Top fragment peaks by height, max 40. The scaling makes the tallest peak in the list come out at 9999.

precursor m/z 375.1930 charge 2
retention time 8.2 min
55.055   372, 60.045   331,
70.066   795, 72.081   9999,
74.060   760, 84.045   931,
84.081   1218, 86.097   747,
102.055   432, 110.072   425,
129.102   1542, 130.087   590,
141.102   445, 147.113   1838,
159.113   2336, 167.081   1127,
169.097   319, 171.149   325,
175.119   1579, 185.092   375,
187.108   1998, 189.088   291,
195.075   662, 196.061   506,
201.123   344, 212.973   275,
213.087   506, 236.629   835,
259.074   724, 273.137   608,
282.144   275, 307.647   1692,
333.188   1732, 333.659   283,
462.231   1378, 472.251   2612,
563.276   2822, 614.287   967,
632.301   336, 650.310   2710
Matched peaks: 175.119 -> y1 +R, 333.188 -> y3 +AS, 462.231 -> y4 +E, 563.276 -> y5 +T, 282.144 -> y5^2+, 650.310 -> y6 +S, 187.108 -> b2 +VS, 273.137 -> y5-H2O^2+, 632.301 -> y6-H2O, 169.097 -> b2-H2O, 159.113 -> a2, 189.088 -> internal ST, 60.045 -> imm. S, 72.081 -> imm. V, 74.060 -> imm. T, 84.045 -> imm. E-H2O, 102.055 -> imm. E
Candidate: VSTEASR - 95%
Chemical formula: C29H52N10O13
Calculated mass: 748.3715 Da
Mass error: -0.1 ppm
Intensity explained: 60%
Bond coverage: 5 of 6
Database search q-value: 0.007
Species: Bos taurus
Measured neutral mass: 748.371 Da
Residues whose order the peaks leave open: A5-S6

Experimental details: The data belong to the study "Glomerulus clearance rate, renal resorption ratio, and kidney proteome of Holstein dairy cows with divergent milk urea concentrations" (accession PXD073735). Material from Bos taurus was analysed. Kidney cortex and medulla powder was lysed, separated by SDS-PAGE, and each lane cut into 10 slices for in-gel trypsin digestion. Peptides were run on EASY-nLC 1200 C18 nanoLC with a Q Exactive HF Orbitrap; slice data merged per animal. Conditions of this sample: strain: German Holstein; material: kidney cortex and medulla; medium: total mixed ration, 15% crude protein. The peptides come from proteins digested with trypsin. Acquisition instrument: Q Exactive HF.